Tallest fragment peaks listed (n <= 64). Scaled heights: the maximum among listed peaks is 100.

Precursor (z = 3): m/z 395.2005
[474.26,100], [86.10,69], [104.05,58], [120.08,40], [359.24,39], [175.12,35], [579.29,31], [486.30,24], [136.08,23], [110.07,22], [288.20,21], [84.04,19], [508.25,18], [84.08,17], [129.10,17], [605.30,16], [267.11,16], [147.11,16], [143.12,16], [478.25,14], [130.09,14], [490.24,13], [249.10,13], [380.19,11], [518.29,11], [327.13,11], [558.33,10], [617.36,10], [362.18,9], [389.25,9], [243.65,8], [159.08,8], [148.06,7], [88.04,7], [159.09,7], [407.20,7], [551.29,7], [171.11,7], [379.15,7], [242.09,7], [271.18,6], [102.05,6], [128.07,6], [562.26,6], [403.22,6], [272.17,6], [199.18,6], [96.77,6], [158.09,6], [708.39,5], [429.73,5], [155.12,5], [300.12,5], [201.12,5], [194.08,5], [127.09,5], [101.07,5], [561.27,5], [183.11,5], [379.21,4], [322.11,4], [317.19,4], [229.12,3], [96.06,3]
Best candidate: EHLQAMDALR, confident
Peak identities:
- y1, 175.12
- y2, 288.20
- y3, 359.24
- y4, 474.26
- y5, 605.30
- b2, 267.11
- b3, 380.19
- b4, 508.25
- b5, 579.29
- y1-NH3, 158.09
- y2-NH3, 271.18
- b2-H2O, 249.10
- b3-H2O, 362.18
- b4-H2O, 490.24
- b5-H2O, 561.27
- b5-NH3, 562.26
- a1, 102.05
- a5, 551.29
- internal HLQ, 379.21
- immonium E-H2O, 84.04
- immonium L/I, 86.10
- immonium D, 88.04
- immonium Q, 101.07
- immonium M, 104.05
- immonium H, 110.07

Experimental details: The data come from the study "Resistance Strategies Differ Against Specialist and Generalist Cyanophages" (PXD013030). Experimental condition: organism: Synechococcus; treatment: cyanophage infection. Proteins were subjected to digestion with trypsin. Precursors were fragmented using HCD; instrument: Q Exactive.